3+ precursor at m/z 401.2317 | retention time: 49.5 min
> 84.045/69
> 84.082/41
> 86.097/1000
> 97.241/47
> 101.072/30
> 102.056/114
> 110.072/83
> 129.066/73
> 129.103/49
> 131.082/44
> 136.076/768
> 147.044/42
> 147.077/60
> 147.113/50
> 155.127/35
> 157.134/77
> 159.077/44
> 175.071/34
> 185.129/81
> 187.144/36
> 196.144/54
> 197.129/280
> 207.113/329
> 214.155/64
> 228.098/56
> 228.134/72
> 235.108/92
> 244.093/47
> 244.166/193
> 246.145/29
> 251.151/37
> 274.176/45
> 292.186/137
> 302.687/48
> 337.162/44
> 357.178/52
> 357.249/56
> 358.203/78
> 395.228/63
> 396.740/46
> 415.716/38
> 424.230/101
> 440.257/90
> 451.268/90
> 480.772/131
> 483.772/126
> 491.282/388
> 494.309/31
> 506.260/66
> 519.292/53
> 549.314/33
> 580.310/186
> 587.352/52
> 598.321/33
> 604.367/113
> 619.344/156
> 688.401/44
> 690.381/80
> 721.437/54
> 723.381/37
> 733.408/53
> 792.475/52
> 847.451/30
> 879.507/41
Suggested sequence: QILNEIAQHK[+8.0142]
Confidence: 99%
Mods: a heavy SILAC label on K10
Chemical formula: C46[13C]6H88N14[15N]2O16
Calculated mass: 1200.6706 Da
Cleavages seen: 7 of 9
Source protein: Protein peanut (pnut, P40797)
Residues: 303-312
Organism: Drosophila melanogaster
Marked peaks:
- 86.097: Imm-L/I
- 491.282: y4
- 580.310: b5-H2O
- 292.186: y2
- 480.772: y8^2
- 102.056: Imm-E
- 604.367: y5
- 424.230: y7^2
- 451.268: b4-H2O
- 110.072: Imm-H
- 185.129: internal-IA
- 358.203: y6-H2O^2
- 157.134: internal-IA-CO
- 228.134: internal-LN
- 84.045: Imm-E-H2O
- 214.155: a2
- 395.228: precursor-H2O^3
- 733.408: y6
- 357.178: internal-LNE
- 302.687: y5^2
- 244.093: internal-NE
- 274.176: y2-H2O
- 337.162: internal-AQH
- 415.716: y7-NH3^2
- 155.127: y1
- 598.321: b5
- 101.072: a1
- 847.451: y7
- 246.145: y4^2

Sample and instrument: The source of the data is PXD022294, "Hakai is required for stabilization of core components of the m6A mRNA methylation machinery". The specimen is from Drosophila melanogaster. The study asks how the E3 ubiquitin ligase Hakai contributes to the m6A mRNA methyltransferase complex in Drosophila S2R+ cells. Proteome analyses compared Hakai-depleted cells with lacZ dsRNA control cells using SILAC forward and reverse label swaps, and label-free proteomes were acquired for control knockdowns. The sample: strain: S2R+; material: cells; silac mix: Hakai knockdown (heavy) vs lacZ control knockdown (light), forward. Digestion protease: trypsin. Measured on Q Exactive Plus (HCD).